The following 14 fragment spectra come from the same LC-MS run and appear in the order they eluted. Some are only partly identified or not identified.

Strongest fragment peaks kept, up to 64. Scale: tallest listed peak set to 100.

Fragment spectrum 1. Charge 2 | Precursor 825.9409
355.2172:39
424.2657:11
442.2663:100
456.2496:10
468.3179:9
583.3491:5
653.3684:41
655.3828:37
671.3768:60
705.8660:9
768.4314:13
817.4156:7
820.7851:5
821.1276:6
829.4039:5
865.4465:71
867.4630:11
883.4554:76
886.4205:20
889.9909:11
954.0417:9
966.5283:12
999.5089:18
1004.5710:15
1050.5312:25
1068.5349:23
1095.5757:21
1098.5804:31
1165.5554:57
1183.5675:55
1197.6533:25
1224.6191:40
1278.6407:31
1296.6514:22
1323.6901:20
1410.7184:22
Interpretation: LVAAIDGQPDP(ox)GGPTVK
Est. probability: 30%
Not ruled out: anything else (70%)
Measured neutral mass: 1649.867 Da
What each peak is: {"y7": 671.3768, "y9 +PD": 883.4554, "y11 +GQ": 1068.5349, "y12 +D": 1183.5675, "y13 +I": 1296.6514, "b5": 468.3179, "b6 +D": 583.3491, "b8 +GQ": 768.4314, "y7-H2O": 653.3684, "y9-H2O": 865.4465, "y11-H2O": 1050.5312, "y12-H2O": 1165.5554, "y13-H2O": 1278.6407}

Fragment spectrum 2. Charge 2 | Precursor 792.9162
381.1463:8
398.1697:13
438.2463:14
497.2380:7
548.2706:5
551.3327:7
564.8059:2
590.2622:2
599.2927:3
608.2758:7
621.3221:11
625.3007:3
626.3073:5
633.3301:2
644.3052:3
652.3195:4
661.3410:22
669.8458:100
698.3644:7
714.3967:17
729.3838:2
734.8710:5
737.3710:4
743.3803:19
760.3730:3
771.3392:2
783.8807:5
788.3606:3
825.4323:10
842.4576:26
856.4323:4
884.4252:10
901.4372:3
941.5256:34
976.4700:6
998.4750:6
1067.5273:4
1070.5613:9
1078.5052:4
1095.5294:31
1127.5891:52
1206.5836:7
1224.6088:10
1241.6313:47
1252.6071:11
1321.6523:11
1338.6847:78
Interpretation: VFPNGEVQYLH(cam)PK
Est. probability: 65%
Not ruled out: VFPNGEVQYLHPK(cam) (5%); anything else (30%)
The doubt is over which residue is modified.
Measured neutral mass: 1583.818 Da
What each peak is, assuming the first: {"y3 +H(cam)PK": 438.2463, "y4 +L": 551.3327, "y5 +Y": 714.3967, "y6 +Q": 842.4576, "y7 +V": 941.5256, "y8 +E": 1070.5613, "y9 +G": 1127.5891, "y10 +N": 1241.6313, "y10++": 621.3221, "y11 +P": 1338.6847, "y11++": 669.8458, "b6": 644.3052, "b7 +V": 743.3803, "y6-NH3": 825.4323, "y10-NH3": 1224.6088, "y11-NH3": 1321.6523, "y12-NH3++": 734.8710, "internal-PNGE": 398.1697, "internal-PNGEV": 497.2380, "internal-QYLH(cam)": 599.2927, "internal-PNGEVQ": 625.3007}

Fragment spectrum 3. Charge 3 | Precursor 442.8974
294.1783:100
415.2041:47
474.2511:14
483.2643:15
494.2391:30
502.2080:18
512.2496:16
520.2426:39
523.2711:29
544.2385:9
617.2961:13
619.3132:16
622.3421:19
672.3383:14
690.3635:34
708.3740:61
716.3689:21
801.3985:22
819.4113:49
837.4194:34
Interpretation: VDFKEPVW(diox)FK
Est. probability: 90%
Not ruled out: none found
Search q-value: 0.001; Measured neutral mass: 1325.670 Da; Order taken from the database: V1-F3, F9-K10
What each peak is: {"y2 +FK": 294.1783, "y3 +W(diox)": 512.2496, "y5 +PV": 708.3740, "y6 +E": 837.4194, "y7++ +K": 483.2643, "b5": 619.3132, "b6 +P": 716.3689, "y3-H2O": 494.2391, "y6-H2O": 819.4113, "y7-H2O++": 474.2511, "internal-DFKE": 520.2426}

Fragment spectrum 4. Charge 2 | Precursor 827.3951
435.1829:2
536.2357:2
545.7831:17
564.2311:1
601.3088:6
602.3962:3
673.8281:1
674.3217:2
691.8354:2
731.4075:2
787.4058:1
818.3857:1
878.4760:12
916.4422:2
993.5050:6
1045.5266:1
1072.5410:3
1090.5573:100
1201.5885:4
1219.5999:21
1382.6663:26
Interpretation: DGVYEPDFEK(cam)LER
Est. probability: 55%
Not ruled out: DGVYEPDFE(cam)KLER (10%); DGVYEPDFEKLE(cam)R (10%); anything else (25%)
The doubt is over which residue is modified.
Measured neutral mass: 1652.776 Da
What each peak is, assuming the first: {"y5": 731.4075, "y6 +F": 878.4760, "y7 +D": 993.5050, "y8 +P": 1090.5573, "y8++": 545.7831, "y9 +E": 1219.5999, "y10 +Y": 1382.6663, "y10++": 691.8354, "b5": 564.2311, "y8-H2O": 1072.5410, "y9-H2O": 1201.5885, "a5": 536.2357, "precursor-H2O++": 818.3857, "internal-PDFEK(cam)": 674.3217, "internal-PDFEK(cam)L": 787.4058}

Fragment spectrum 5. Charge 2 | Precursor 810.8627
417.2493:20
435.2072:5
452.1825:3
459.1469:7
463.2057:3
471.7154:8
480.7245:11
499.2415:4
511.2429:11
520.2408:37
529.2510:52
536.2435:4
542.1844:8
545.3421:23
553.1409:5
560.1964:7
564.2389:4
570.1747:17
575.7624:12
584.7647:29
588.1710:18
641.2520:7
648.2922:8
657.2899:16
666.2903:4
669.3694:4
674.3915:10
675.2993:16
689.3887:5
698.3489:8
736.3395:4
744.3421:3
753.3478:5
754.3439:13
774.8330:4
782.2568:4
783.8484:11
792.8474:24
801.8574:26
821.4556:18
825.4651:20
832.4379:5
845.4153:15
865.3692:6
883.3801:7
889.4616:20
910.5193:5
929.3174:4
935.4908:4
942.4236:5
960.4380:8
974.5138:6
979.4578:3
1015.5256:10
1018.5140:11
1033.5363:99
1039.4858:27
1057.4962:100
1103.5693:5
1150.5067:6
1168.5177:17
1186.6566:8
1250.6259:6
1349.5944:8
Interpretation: DGVYEPDFEKLER, carrying an aluminium ion in place of three protons (+23.958 Da) at an undetermined site
Est. probability: 90%
Not ruled out: none found
Measured neutral mass: 1619.711 Da
What each peak is: {"y3 +LER": 417.2493, "y4 +K": 545.3421, "y5 +E": 674.3915, "y6 +F": 821.4556, "y7 +D(al)": 960.4380, "y7++": 480.7245, "y8 +P": 1057.4962, "y8++": 529.2510, "y10 +YE": 1349.5944, "y10++": 675.2993, "y12++ +GV": 753.3478, "b5": 564.2389, "y7-H2O": 942.4236, "y7-H2O++": 471.7154, "y8-H2O": 1039.4858, "y8-H2O++": 520.2408, "y9-H2O": 1168.5177, "y9-H2O++": 584.7647, "y10-H2O++": 666.2903, "y12-H2O++": 744.3421, "b7-H2O": 782.2568, "b8-H2O": 929.3174, "precursor-H2O++": 801.8574, "internal-PD(al)FEK": 641.2520, "internal-PD(al)FEKL": 754.3439}

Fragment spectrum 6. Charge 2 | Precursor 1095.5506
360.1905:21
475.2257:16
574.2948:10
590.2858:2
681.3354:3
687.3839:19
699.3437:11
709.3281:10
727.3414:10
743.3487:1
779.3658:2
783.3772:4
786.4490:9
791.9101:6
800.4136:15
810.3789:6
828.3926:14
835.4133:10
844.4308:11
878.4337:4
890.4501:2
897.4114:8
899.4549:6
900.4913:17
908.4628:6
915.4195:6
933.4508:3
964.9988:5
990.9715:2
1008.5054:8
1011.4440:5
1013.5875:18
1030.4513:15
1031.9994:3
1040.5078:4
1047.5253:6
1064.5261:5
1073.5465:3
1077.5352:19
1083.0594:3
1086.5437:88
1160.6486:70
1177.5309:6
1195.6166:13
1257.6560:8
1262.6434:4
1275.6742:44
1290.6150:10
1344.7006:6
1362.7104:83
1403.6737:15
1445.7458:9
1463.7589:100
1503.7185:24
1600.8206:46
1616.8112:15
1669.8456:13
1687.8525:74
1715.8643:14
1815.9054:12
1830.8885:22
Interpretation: SSSLQSHTSN(deam)FLNVLVDANR
Est. probability: 99%
Not ruled out: none found
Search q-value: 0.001; Measured neutral mass: 2189.087 Da; Order taken from the database: A18-N19
What each peak is: {"y4": 475.2257, "y5 +V": 574.2948, "y6 +L": 687.3839, "y7 +V": 786.4490, "y8 +N": 900.4913, "y9 +L": 1013.5875, "y10 +F": 1160.6486, "y11 +N(deam)": 1275.6742, "y12 +S": 1362.7104, "y13 +T": 1463.7589, "y14 +H": 1600.8206, "y15 +S": 1687.8525, "y15++": 844.4308, "y16 +Q": 1815.9054, "y16++": 908.4628, "y17++ +L": 964.9988, "b6": 590.2858, "b7 +H": 727.3414, "b8 +T": 828.3926, "b9 +S": 915.4195, "b10 +N(deam)": 1030.4513, "b11 +F": 1177.5309, "b12 +L": 1290.6150, "b14 +NV": 1503.7185, "b15 +L": 1616.8112, "b16 +V": 1715.8643, "b17 +D": 1830.8885, "b19++ +AN": 1008.5054, "y11-H2O": 1257.6560, "y12-H2O": 1344.7006, "y13-H2O": 1445.7458, "y14-H2O++": 791.9101, "y15-H2O": 1669.8456, "y15-H2O++": 835.4133, "y16-H2O++": 899.4549, "b7-H2O": 709.3281, "b8-H2O": 810.3789, "b9-H2O": 897.4114, "b14-H2O++": 743.3487, "a7": 699.3437, "precursor-H2O++": 1086.5437}

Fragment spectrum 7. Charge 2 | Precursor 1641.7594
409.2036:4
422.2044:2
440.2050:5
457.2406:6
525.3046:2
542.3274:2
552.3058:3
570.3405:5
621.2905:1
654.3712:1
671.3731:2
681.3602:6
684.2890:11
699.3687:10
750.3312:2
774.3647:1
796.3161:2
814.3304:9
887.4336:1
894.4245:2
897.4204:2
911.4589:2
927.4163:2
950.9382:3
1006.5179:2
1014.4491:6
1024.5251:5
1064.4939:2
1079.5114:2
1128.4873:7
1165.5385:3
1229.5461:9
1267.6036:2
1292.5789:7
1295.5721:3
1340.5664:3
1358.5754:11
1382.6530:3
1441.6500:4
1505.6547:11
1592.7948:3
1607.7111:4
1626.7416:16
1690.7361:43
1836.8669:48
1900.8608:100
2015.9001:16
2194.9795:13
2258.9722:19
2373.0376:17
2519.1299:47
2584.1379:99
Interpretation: AGLSQIEPDINEDPIGQFETNSIEM(ox)EDFK
Est. probability: 99%
Not ruled out: none found
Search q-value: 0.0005; Measured neutral mass: 3281.504 Da; Order taken from the database: A1-Q5, I6-E7, P8-D9, N11-E12, P14-I15, G16-Q17, E24-E26, D27-K29
What each peak is: {"y3 +DFK": 409.2036, "y6 +EM(ox)E": 814.3304, "y7 +I": 927.4163, "y8 +S": 1014.4491, "y9 +N": 1128.4873, "y10 +T": 1229.5461, "y11 +E": 1358.5754, "y12 +F": 1505.6547, "y14 +GQ": 1690.7361, "y16 +PI": 1900.8608, "y16++": 950.9382, "y17 +D": 2015.9001, "y19 +NE": 2258.9722, "y22 +PDI": 2584.1379, "y22++": 1292.5789, "b5": 457.2406, "b7 +IE": 699.3687, "b9 +PD": 911.4589, "b10 +I": 1024.5251, "b12 +NE": 1267.6036, "b13 +D": 1382.6530, "b15 +PI": 1592.7948, "y5-CH4SO": 621.2905, "y6-CH4SO": 750.3312, "y6-H2O": 796.3161, "y9-CH4SO": 1064.4939, "y10-CH4SO": 1165.5385, "y11-H2O": 1340.5664, "y12-CH4SO": 1441.6500, "y14-CH4SO": 1626.7416, "y16-CH4SO": 1836.8669, "y19-CH4SO": 2194.9795, "b6-H2O": 552.3058, "b7-H2O": 681.3602, "b9-NH3": 894.4245, "b10-H2O": 1006.5179, "a7": 671.3731, "internal-PDINED": 684.2890}

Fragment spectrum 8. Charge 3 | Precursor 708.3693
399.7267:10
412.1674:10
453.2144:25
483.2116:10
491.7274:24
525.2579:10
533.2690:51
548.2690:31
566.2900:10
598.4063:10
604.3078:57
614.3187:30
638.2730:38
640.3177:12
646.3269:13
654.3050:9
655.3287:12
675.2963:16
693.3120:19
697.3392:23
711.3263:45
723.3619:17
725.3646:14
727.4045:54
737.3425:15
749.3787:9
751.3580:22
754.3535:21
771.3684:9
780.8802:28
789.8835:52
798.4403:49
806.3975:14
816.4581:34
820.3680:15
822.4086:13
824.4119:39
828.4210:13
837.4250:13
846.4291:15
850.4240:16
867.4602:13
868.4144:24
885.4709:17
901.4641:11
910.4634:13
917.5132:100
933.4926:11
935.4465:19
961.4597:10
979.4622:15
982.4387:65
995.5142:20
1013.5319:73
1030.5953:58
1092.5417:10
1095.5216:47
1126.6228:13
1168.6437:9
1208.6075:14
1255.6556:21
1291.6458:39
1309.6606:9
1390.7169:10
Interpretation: KQLEDIASQLELGEIQLAT and an aluminium ion in place of three protons (+23.958 Da), position not fixed by the fragments
Est. probability: 90%
Not ruled out: none found
Measured neutral mass: 2122.086 Da
What each peak is: {"b5": 614.3187, "b6 +I": 727.4045, "b7 +A": 798.4403, "b7++": 399.7267, "b8 +S": 885.4709, "b9 +Q": 1013.5319, "b10 +L": 1126.6228, "b11++ +E(al)": 640.3177, "b13++ +LG": 725.3646, "b14++ +E": 789.8835, "b15++ +I": 846.4291, "b16++ +Q": 910.4634, "y9-H2O": 979.4622, "y10-H2O": 1092.5417, "b8-H2O": 867.4602, "b9-H2O": 995.5142, "b14-H2O++": 780.8802, "b15-H2O++": 837.4250, "b16-H2O++": 901.4641}

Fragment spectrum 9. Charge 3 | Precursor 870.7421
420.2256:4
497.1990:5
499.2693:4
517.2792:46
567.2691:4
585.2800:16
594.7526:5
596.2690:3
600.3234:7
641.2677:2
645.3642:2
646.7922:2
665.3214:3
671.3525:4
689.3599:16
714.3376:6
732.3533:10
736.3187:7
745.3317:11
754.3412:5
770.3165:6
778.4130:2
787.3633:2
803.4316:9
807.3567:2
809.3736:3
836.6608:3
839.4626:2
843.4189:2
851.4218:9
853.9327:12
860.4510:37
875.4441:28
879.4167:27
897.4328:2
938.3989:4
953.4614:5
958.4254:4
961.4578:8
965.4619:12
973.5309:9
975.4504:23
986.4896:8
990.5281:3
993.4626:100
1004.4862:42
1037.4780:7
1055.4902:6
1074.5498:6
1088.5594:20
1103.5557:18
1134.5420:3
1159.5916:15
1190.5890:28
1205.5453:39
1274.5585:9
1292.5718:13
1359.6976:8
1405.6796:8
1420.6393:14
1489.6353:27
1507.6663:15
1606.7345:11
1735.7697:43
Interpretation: (fo)-RWVDFFNPDSQSVEWATPWSK
Est. probability: 65%
Not ruled out: anything else (35%)
Measured neutral mass: 2609.204 Da
What each peak is: {"y3 +WSK": 420.2256, "y4 +P": 517.2792, "y6 +AT": 689.3599, "y7 +W": 875.4441, "y8 +E": 1004.4862, "y9 +V": 1103.5557, "y10 +S": 1190.5890, "y12 +SQ": 1405.6796, "y20+++": 809.3736, "b4": 585.2800, "b5 +F": 732.3533, "b6 +F": 879.4167, "b7 +N": 993.4626, "b9 +PD": 1205.5453, "b10 +S": 1292.5718, "b10++": 646.7922, "b11 +Q": 1420.6393, "b12 +S": 1507.6663, "b12++": 754.3412, "b13 +V": 1606.7345, "b14 +E": 1735.7697, "y4-H2O": 499.2693, "y6-H2O": 671.3525, "b4-H2O": 567.2691, "b5-H2O": 714.3376, "b7-H2O": 975.4504, "b10-H2O": 1274.5585, "b12-H2O++": 745.3317, "a6": 851.4218, "a7": 965.4619}

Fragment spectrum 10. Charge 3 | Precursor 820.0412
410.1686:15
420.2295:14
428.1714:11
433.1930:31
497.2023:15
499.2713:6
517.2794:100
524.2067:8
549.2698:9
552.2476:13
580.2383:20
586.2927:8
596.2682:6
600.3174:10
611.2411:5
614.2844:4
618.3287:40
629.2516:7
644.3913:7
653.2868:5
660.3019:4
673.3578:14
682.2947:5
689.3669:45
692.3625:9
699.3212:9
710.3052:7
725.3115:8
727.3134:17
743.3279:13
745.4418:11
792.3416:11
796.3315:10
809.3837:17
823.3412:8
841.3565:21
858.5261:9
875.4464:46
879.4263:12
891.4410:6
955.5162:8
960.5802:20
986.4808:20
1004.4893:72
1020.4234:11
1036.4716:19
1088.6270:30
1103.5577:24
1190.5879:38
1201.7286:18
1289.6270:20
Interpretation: W(diox)VDFFNPDSQSVEWATPWSK
Est. probability: 85%
Not ruled out: anything else (15%)
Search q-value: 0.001; Measured neutral mass: 2457.102 Da; Order taken from the database: W1-F4, P7-Q10, W18-K20
What each peak is: {"y3 +WSK": 420.2295, "y4 +P": 517.2794, "y5 +T": 618.3287, "y6 +A": 689.3669, "y7 +W": 875.4464, "y8 +E": 1004.4893, "y9 +V": 1103.5577, "y10 +S": 1190.5879, "y14++": 809.3837, "b4": 580.2383, "b5 +F": 727.3134, "b6 +N": 841.3565, "y4-H2O": 499.2713, "y5-H2O": 600.3174, "y8-H2O": 986.4808, "b6-H2O": 823.3412, "a4": 552.2476, "a5": 699.3212, "internal-PDSQSV": 614.2844}

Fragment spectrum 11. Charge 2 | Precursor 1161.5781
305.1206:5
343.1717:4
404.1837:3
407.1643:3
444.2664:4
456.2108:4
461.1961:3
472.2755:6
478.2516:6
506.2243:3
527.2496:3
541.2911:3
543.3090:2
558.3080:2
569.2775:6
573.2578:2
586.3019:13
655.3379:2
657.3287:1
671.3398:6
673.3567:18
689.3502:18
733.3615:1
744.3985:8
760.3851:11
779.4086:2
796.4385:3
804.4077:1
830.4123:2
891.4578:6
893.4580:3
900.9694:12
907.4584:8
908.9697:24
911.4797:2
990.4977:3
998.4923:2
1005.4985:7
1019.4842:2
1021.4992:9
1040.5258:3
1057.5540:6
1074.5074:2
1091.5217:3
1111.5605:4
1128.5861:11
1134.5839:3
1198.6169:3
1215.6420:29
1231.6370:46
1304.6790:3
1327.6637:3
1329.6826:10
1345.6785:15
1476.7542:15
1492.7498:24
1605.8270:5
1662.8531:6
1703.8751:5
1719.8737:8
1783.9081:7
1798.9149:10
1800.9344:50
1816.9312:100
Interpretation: GEVGYPGGIFNPLNFAP(ox)TQEAK
Est. probability: 70%
Not ruled out: anything else (30%)
Measured neutral mass: 2321.142 Da
What each peak is: {"y6": 689.3502, "y7 +A": 760.3851, "y8 +F": 907.4584, "y9 +N": 1021.4992, "y10 +L": 1134.5839, "y11 +P": 1231.6370, "y12 +N": 1345.6785, "y13 +F": 1492.7498, "y14 +I": 1605.8270, "y15 +G": 1662.8531, "y16 +G": 1719.8737, "y17 +P": 1816.9312, "y17++": 908.9697, "y18++ +Y": 990.4977, "b5": 506.2243, "b9": 830.4123, "b11 +FN": 1091.5217, "y6-H2O": 671.3398, "y12-H2O": 1327.6637, "y17-H2O": 1798.9149, "internal-PGGIFN": 586.3019}

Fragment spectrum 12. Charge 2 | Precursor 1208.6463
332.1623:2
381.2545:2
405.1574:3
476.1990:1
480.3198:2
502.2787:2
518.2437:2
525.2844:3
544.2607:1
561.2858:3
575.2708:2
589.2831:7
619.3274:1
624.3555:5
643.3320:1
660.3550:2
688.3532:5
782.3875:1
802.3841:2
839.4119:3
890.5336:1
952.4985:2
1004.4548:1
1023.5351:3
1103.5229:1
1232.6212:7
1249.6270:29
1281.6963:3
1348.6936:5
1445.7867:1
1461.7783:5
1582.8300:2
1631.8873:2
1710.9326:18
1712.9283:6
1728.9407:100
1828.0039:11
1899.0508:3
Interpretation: WAM(ox)LAVPGILVPEALGYGNW(ox)VK
Est. probability: 50%
Not ruled out: W(ox)AMLAVPGILVPEALGYGNW(ox)VK (25%); anything else (25%)
The doubt is over which residue is modified.
Measured neutral mass: 2415.278 Da
What each peak is, assuming the first: {"y5": 619.3274, "y6 +Y": 782.3875, "y7 +G": 839.4119, "y8 +L": 952.4985, "y9 +A": 1023.5351, "y11 +PE": 1249.6270, "y12 +V": 1348.6936, "y13 +L": 1461.7783, "y15 +GI": 1631.8873, "y16 +P": 1728.9407, "y17 +V": 1828.0039, "y18 +A": 1899.0508, "b3 +WAM(ox)": 405.1574, "b4 +L": 518.2437, "b5 +A": 589.2831, "b6 +V": 688.3532, "y16-H2O": 1710.9326, "b5-CH4SO": 525.2844, "b6-CH4SO": 624.3555, "a5": 561.2858, "a6": 660.3550, "internal-LAVP": 381.2545, "internal-PGILV": 480.3198}

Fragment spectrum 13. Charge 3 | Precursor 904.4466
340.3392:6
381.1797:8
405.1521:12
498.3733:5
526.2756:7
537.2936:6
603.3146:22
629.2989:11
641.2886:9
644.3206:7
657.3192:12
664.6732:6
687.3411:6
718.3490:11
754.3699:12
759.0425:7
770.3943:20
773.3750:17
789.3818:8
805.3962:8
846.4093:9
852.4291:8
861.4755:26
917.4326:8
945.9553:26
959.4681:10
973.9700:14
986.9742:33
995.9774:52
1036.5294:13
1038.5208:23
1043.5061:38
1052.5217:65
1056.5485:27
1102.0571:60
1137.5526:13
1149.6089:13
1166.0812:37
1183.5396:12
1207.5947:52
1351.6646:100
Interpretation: GPFENLLQHLSDPW(kyn)HNTIVQTFN
Est. probability: 35%
Not ruled out: anything else (65%)
Measured neutral mass: 2710.318 Da
What each peak is: {"y3 +TFN": 381.1797, "b9": 1036.5294, "b10 +L": 1149.6089, "b12 +SD": 1351.6646, "b17++": 995.9774, "b18++ +I": 1052.5217, "b19++ +V": 1102.0571, "b20++ +Q": 1166.0812, "b6-NH3": 641.2886, "b7-NH3": 754.3699, "b17-H2O++": 986.9742, "b18-H2O++": 1043.5061, "b21-H2O++": 1207.5947}

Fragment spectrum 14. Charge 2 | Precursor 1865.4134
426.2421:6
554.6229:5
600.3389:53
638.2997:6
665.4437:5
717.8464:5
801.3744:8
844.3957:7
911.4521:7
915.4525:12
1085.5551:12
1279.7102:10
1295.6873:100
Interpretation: GEWLPGLASPDYLTGSLAGDNGFDPLGLAEDPENLK via the M+1 peak
Est. probability: 55%
Not ruled out: anything else (45%)
Measured neutral mass: 3728.812 Da (M+1 peak)
What each peak is: {"y5": 600.3389, "y7 +ED": 844.3957, "y8 +A": 915.4525, "y10 +GL": 1085.5551, "y12 +PL": 1295.6873, "b9": 911.4521}

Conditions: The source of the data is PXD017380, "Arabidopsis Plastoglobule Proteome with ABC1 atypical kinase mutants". The analysed material came from Arabidopsis thaliana. Thylakoids pelleted from leaf homogenate; plastoglobules released by sonication and floated on sucrose, lyophilized; SDS-PAGE, lanes cut into 7 or 9 slices, in-gel trypsin digestion; label-free nano-LC-MS/MS on Q Exactive. Experimental condition: strain: Col-0; time: 2.5 weeks growth; medium: soil, 16 hour photoperiod. Digest: trypsin. Instrument: Q Exactive.